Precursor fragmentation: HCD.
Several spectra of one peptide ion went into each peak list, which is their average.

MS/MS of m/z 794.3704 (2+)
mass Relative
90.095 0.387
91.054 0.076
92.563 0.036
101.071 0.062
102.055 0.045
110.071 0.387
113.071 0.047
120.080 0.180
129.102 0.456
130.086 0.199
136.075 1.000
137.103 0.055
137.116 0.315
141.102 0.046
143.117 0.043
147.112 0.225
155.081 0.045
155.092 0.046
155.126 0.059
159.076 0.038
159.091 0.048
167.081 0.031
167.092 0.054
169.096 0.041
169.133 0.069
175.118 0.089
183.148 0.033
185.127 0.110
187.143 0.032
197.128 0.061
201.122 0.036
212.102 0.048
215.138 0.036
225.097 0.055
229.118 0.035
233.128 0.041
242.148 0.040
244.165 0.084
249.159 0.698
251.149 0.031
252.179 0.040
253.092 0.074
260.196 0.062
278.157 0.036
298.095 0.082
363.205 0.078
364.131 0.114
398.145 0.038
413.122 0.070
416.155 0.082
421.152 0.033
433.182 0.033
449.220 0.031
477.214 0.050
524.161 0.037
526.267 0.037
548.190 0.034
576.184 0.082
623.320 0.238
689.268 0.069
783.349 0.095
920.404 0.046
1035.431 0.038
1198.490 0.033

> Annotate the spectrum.
136.08: immonium Y; 249.16: a2; 129.10: y1-H2O; 110.07: immonium H; 623.32: y5; 147.11: y1; 130.09: y1-NH3; 364.13: int(PYC); 783.35: y6; 298.10: int(HC[Carbamidomethyl]); 416.16: int(YDH); 576.18: int(YDHC[Carbamidomethyl]); 363.21: y3; 253.09: int(DH); 413.12: int(DHC[Carbamidomethyl]); 260.20: y2; 225.10: int(DH-CO); 477.21: int(PYCL); 920.40: y7; 1035.43: y8; 524.16: int(C[Carbamidomethyl]PYC); 526.27: y4; 421.15: int(C[Carbamidomethyl]PY); 1198.49: y9

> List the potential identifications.
LYIYDHC[Carbamidomethyl]PYCLK (confidence 0.99)